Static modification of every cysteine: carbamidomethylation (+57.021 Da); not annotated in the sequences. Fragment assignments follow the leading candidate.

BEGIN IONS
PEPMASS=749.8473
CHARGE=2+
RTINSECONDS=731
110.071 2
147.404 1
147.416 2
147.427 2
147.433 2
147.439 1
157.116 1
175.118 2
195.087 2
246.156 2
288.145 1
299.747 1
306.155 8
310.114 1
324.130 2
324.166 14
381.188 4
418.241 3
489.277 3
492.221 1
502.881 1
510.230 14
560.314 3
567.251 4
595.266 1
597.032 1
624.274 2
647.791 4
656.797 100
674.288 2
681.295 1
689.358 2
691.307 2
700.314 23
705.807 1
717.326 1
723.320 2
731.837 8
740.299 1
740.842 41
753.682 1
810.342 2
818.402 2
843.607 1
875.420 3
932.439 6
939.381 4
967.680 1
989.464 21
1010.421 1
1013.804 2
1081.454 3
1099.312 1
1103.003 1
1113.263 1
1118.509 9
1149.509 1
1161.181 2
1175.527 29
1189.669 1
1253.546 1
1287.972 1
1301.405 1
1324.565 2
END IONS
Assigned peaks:
175.118: y1+ +R
246.156: y2+ +A
418.241: y4+ +TA
489.277: y5+ +A
560.314: y6+ +A
689.358: y7+ +E
818.402: y8+ +E
875.420: y9+ +G
932.439: y10+ +G
989.464: y11+ +G
1118.509: y12+ +E
1175.527: y13+ +G
656.797: y14++ +H
700.314: y15++ +S
324.166: b3+ +VSH
381.188: b4+ +G
510.230: b5+ +E
567.251: b6+ +G
624.274: b7+ +G
681.295: b8+ +G
810.342: b9+ +E
939.381: b10+ +E
1010.421: b11+ +A
1081.454: b12+ +A
1253.546: b14+ +TA
1324.565: b15+ +A
647.791: y14-H2O++
691.307: y15-H2O++
306.155: b3-H2O+
492.221: b5-H2O+
740.842: p-H2O++
195.087: int(HG)
324.130: int(HGE)
110.071: H immonium
Top hit: VSHGEGGGEEAATAAR (prob. 0.99)
Modified residues: none; Formula: C59H95N21O25; Precursor error: -0.5 ppm; Measured neutral mass: 1497.680 Da; Order taken from the database: T13-A14

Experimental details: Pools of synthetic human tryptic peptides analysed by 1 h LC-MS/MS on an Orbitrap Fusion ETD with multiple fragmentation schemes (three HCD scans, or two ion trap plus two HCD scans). Sample details: run type: standard. How were the ions fragmented? By HCD. Origin: chemical peptide synthesis.